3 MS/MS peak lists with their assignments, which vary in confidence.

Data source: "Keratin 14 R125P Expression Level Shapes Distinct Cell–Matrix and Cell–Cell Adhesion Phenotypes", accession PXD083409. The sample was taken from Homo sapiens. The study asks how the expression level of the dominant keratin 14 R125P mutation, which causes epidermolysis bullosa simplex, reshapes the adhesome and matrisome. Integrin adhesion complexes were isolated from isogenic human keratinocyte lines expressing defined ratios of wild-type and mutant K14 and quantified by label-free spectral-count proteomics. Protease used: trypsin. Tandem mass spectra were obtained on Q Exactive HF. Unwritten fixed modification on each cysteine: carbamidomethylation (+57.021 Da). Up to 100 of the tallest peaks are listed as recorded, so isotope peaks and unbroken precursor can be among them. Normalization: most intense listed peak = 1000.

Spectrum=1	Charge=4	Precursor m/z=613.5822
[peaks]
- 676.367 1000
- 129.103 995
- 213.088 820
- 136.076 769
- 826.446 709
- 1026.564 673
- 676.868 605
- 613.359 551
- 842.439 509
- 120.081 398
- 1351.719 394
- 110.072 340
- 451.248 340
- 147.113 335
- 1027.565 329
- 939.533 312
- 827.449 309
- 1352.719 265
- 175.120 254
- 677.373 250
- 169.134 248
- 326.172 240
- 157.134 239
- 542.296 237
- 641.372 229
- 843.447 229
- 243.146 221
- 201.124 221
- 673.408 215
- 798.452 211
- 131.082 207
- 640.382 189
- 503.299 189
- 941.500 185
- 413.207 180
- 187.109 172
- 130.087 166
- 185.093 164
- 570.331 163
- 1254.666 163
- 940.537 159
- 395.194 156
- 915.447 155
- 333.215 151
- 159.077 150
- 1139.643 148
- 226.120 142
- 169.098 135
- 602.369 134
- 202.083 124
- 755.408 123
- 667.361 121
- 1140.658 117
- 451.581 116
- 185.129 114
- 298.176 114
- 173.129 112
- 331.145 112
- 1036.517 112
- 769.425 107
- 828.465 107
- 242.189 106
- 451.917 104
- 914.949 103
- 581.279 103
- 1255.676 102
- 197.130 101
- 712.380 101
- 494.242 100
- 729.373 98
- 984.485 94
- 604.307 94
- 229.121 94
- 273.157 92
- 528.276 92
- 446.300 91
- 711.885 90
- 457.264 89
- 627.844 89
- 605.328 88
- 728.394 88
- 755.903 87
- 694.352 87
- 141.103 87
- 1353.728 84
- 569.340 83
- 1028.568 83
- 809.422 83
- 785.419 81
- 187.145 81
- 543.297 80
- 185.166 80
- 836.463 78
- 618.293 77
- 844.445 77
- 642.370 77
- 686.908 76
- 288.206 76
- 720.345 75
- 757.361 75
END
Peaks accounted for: none
Best hit: unidentified

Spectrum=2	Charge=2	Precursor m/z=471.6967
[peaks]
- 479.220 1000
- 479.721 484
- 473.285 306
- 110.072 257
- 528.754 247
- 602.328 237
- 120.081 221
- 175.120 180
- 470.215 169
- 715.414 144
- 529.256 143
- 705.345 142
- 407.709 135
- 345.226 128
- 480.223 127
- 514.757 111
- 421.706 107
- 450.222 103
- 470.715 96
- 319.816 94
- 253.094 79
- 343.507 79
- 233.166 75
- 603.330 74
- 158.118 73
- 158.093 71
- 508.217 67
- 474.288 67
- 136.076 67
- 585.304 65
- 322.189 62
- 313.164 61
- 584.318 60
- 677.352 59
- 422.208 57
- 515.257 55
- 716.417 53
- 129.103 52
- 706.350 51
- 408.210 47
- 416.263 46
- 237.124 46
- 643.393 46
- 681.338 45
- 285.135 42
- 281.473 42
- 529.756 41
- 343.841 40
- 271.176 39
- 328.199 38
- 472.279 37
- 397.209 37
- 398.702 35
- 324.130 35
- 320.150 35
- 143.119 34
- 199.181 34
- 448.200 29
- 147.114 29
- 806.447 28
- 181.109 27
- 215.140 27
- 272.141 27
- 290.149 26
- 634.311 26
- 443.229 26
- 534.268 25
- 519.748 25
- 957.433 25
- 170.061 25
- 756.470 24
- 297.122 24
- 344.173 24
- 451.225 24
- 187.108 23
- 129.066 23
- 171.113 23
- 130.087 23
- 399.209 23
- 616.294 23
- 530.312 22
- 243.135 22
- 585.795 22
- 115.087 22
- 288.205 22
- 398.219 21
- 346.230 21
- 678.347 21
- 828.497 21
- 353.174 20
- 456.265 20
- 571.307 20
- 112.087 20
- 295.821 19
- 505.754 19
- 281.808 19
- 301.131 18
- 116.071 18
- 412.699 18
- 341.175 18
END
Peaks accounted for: none
Best hit: unassigned

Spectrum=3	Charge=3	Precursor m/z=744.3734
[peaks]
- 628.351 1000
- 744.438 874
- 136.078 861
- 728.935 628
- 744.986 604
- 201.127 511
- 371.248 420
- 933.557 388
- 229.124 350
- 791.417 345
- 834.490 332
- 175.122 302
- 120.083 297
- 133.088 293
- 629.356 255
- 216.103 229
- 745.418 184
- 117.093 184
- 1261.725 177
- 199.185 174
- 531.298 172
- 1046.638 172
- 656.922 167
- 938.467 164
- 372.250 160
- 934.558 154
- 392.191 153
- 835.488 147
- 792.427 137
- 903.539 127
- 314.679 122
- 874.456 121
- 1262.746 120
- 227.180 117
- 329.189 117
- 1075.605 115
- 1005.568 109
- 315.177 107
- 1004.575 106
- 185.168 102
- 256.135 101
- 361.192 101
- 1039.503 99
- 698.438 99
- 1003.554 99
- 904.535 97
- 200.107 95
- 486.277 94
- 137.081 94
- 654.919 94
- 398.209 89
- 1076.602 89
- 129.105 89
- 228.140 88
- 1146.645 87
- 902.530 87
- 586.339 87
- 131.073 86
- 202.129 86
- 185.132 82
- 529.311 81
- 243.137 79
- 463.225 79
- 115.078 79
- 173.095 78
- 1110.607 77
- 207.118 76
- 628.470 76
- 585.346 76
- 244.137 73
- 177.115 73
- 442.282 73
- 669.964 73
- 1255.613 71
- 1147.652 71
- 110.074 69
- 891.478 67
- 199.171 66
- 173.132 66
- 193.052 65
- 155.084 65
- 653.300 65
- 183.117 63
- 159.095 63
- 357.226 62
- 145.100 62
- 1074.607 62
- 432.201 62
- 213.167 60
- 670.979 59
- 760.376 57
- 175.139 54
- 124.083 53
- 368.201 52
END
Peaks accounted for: none
Best hit: none found